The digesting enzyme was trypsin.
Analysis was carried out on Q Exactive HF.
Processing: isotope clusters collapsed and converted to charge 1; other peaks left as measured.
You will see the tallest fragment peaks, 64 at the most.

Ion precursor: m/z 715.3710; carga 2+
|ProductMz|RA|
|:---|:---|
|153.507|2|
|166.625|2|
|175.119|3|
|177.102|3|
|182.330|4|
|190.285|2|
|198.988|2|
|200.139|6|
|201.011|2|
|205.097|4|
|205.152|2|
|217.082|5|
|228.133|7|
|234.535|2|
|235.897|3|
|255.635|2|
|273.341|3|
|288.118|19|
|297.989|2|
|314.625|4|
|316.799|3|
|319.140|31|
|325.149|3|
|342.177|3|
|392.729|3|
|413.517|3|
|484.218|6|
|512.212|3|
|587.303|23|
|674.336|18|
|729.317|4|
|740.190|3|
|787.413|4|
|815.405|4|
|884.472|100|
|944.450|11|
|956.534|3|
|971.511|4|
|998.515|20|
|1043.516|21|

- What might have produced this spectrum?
  * GFNLNPLSPDEVK, probability 0.99

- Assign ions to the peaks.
  a2 at 177.102 | internal NL-CO at 200.139 | b2 at 205.097 | internal NL at 228.133 | b3 at 319.140 | internal NLN at 342.177 | y5 at 587.303 | y6 at 674.336 | y7 at 787.413 | y8 at 884.472 | y9 at 998.515

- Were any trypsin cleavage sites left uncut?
  No missed sites.

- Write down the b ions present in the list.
  b2 and b3.

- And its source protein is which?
  p53 and DNA damage-regulated protein 1 (Pdrg1, P59048), residues 113 to 125.

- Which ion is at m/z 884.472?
  Ion y8 is the peak at m/z 884.472: the last 8 residues (PLSPDEVK), charge 1+.